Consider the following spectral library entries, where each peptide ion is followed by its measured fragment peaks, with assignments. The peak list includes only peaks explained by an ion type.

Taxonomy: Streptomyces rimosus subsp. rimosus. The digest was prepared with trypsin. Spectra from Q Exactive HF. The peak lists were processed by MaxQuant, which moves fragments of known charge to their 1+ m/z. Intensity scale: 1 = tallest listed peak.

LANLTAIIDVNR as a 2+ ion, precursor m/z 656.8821
112.086 | 0.02 R-17 immonium
155.082 | 0.02 internal TA-18
157.134 | 0.18 a2
158.093 | 0.04 y1-17
173.092 | 0.04 internal TA
175.119 | 0.20 y1
185.129 | 0.28 b2
186.088 | 0.08 internal AN
187.145 | 0.02 internal LT-28
197.129 | 0.04 internal LT-18
199.181 | 0.26 internal II-28
200.140 | 0.18 internal NL-28
201.122 | 0.07 internal ID-28
215.139 | 0.04 internal LT
227.176 | 0.16 internal II
228.135 | 0.12 internal NL
229.118 | 0.08 internal ID
268.166 | 0.05 internal LTA-18
272.136 | 0.05 y2-17
286.175 | 0.04 internal LTA
289.163 | 0.06 y2
299.172 | 0.48 b3
311.171 | 0.06 internal NLT-18
329.183 | 0.05 internal NLT
342.203 | 0.56 internal IID
384.261 | 0.08 a4
388.232 | 0.32 y3
400.221 | 0.04 internal ANLT
412.258 | 0.04 b4
495.292 | 0.02 b5-18
496.280 | 0.04 b5-17
503.256 | 0.16 y4
513.306 | 0.03 b5
566.332 | 0.02 b6-18
567.319 | 0.04 b6-17
616.343 | 0.37 y5
729.431 | 0.41 y6
800.465 | 0.71 y7
901.513 | 1.00 y8
1014.597 | 0.20 y9
1111.615 | 0.04 y10-17
1128.643 | 0.15 y10
1199.681 | 0.03 y11
Posterior probability: 99%

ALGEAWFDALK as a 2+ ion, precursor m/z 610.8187
86.097 | 1.00 L/I immonium
102.055 | 0.08 E immonium
120.081 | 0.23 F immonium
129.102 | 0.10 y1-18
130.086 | 0.03 y1-17
143.117 | 0.04 internal LG-28
147.113 | 0.10 y1
157.134 | 0.59 a2
159.091 | 0.12 W immonium
171.112 | 0.07 internal LG
185.129 | 0.18 b2
187.070 | 0.07 internal GE
201.085 | 0.04 internal EA
242.149 | 0.09 b3
260.196 | 0.04 y2
300.156 | 0.03 internal LGE
331.232 | 0.06 y3
444.190 | 0.02 internal GEAW
446.259 | 0.05 y4
593.323 | 0.08 y5
779.397 | 0.11 y6
850.446 | 0.11 y7
1036.515 | 0.20 y9
Posterior probability: 99%